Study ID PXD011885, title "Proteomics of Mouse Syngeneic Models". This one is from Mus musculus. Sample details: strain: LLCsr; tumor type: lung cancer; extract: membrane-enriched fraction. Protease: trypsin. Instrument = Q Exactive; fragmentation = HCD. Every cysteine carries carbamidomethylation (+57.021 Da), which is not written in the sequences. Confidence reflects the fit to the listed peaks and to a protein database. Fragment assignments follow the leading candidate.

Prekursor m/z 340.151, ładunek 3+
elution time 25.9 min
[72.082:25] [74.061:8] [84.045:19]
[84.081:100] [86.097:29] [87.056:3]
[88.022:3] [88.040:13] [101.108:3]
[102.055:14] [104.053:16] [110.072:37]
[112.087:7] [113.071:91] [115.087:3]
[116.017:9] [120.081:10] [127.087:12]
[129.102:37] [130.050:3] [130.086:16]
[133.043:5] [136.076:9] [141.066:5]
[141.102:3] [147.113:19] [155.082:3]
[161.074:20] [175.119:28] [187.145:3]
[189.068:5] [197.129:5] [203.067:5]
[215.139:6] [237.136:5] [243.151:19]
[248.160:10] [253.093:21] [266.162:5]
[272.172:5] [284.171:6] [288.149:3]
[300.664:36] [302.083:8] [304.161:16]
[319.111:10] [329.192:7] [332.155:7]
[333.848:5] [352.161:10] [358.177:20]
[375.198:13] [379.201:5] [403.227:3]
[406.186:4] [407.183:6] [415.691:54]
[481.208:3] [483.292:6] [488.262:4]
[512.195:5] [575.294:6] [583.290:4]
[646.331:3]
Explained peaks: {"175.119": "y1 +R", "272.172": "y2 +P", "329.192": "y3 +G", "243.151": "y4^2 +R", "300.664": "y5^2 +D", "358.177": "y6^2 +D", "415.691": "y7^2 +D", "481.208": "y8^2 +M", "189.068": "b2 +GM", "583.290": "y5-NH3", "407.183": "y7-NH3^2", "161.074": "a2", "88.040": "immonium D", "104.053": "immonium M", "112.087": "immonium R-NH3"}
Sequence: GMDDDRGPR
Conf.: 99%
Formula: C38H63N15O16S
Share of listed intensity explained: 28%
Bond coverage: 8 of 8
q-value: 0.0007
Precursor neutral mass: 1017.431 Da
Residues whose order the peaks leave open: none